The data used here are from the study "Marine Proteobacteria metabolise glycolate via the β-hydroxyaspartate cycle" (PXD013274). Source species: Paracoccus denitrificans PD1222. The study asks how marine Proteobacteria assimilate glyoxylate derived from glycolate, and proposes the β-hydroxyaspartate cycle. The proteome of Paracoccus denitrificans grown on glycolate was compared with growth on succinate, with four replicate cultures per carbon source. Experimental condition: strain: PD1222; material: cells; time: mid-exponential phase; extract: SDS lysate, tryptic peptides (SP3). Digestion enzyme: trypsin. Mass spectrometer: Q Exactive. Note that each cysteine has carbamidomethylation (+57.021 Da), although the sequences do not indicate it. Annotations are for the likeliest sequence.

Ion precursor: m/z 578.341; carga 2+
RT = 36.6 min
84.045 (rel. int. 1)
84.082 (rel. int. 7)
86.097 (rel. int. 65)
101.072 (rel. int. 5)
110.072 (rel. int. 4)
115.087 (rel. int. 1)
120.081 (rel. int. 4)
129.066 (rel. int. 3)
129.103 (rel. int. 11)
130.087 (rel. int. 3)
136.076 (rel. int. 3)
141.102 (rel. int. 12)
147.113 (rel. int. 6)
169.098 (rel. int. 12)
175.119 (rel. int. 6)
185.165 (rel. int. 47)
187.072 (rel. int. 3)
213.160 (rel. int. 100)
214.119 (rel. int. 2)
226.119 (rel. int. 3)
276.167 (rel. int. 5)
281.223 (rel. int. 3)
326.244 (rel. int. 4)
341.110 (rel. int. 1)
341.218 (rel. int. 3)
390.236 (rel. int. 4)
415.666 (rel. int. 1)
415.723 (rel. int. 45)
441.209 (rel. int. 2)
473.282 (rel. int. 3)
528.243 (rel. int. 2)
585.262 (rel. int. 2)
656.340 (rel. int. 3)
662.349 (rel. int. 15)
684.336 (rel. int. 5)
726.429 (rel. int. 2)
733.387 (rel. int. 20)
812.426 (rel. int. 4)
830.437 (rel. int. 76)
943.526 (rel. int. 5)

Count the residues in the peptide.
12 amino acid residues.

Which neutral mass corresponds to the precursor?
1154.667 Da, from (m/z − 1.00728) × 2.

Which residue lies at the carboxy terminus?
Residue: lysine (K).

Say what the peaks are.
147.113 → y1
390.236 → y4
662.349 → y7
733.387 → y8
830.437 → y9
415.723 → y9^2
943.526 → y10
213.160 → b2
326.244 → b3
129.103 → y1-H2O
130.087 → y1-NH3
812.426 → y9-H2O
185.165 → a2
129.066 → internal AG
141.102 → internal PA-CO
169.098 → internal PA
226.119 → internal PAG
441.209 → internal PAGSQ
528.243 → internal PAGSQS
84.045 → immonium Q-NH3
84.082 → immonium K-NH3
86.097 → immonium L/I
101.072 → immonium Q

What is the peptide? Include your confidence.
VLIPAGSQSGVK
Chance of being right: 0.99

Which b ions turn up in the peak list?
b2 and b3.

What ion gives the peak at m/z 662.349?
Peak at m/z 662.349, assigned y7: the last 7 residues (GSQSGVK), charge 1+.

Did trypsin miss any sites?
Zero missed sites.

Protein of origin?
serine-type D-Ala-D-Ala carboxypeptidase (Pden_2143, A1B3Z1), residues 306 to 317.